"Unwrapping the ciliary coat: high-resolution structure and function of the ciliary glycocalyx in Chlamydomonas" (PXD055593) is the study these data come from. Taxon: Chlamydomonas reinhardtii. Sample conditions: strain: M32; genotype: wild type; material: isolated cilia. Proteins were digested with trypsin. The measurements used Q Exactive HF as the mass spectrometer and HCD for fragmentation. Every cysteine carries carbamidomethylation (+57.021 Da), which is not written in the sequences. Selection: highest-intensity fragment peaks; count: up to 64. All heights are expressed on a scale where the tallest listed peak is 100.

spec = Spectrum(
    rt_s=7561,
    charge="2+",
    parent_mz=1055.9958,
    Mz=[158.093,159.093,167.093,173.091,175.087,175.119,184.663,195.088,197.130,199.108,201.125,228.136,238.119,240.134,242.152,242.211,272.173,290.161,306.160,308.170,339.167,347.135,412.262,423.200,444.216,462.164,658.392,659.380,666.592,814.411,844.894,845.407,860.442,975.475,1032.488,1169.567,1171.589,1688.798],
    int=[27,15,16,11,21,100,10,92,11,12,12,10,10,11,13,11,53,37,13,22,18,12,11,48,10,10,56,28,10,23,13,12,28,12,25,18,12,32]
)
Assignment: HGIDPTGTYHGDSDLQLER (confidence 99%)
Modified residues: none; Formula: C89H135N27O33; Calculated monoisotopic mass: 2109.9716 Da; Share of listed intensity explained: 62%; Bonds covered: 9 of 18; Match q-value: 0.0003; Protein: Tubulin beta-1/beta-2 chain (TUBB1, P04690); Position in protein: 28-46; Species: Chlamydomonas reinhardtii; Observed mass: 2109.977 Da; Cleavage: one end was not made by the enzyme; Order taken from the database: H1-G2, P5-Y9, S13-D14, L15-E18
Explained peaks:
y1	175.119
y5	658.392
y7	860.442
y8	975.475
y9	1032.488
y10	1169.567
y15	1688.798
y15 2+	844.894
b2	195.088
b3	308.170
b4	423.200
y1-NH3	158.093
b3-H2O	290.161
a2	167.093
int(PT)	199.108
int(LQ)	242.152